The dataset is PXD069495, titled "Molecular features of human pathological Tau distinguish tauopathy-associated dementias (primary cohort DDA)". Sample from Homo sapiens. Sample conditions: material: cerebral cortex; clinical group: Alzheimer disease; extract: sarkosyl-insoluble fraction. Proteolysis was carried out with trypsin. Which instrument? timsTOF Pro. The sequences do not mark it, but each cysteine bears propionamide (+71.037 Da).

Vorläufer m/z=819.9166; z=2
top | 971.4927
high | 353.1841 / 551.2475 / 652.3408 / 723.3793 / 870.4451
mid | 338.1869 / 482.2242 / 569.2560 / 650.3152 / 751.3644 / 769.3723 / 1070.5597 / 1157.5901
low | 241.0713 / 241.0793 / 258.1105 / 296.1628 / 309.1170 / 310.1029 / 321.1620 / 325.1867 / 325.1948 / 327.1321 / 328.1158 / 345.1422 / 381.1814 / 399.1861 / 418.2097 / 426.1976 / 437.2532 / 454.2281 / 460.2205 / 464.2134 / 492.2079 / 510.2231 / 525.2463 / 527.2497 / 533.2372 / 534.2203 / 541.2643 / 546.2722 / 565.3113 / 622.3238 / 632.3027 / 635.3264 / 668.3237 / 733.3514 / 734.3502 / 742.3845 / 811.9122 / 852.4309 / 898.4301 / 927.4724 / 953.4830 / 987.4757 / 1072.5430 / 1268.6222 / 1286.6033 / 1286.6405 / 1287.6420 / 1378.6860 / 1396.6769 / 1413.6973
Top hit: (pyro)-QIQESVTFASQVYR, confident, 99%
Modifications: cyclisation to pyroglutamate on the N-terminus
Elemental formula: C73H111N19O24
Precursor error: +8.4 ppm
Backbone bonds with an ion: 10 of 13
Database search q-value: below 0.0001
Protein's organism: Homo sapiens
Neutral mass: 1637.819 Da
Residues the ladder does not order: Q1-Q3, Y13-R14
Assignments:
258.11: internal QE
325.19: a3
327.13: internal QES-H2O
338.19: y2
345.14: internal QES
353.18: b3
437.25: y3
454.23: a4
464.21: b4-H2O
482.22: b4
541.26: a5
551.25: b5-H2O
565.31: y4
569.26: b5
650.32: b6-H2O
652.34: y5
668.32: b6
723.38: y6
751.36: b7-H2O
769.37: b7
852.43: y7-H2O
870.45: y7
898.43: b8-H2O
953.48: y8-H2O
971.49: y8
987.48: b9
1070.56: y9
1157.59: y10
1268.62: y11-H2O
1286.64: y11
1287.64: y11 iso1
1396.68: y12-H2O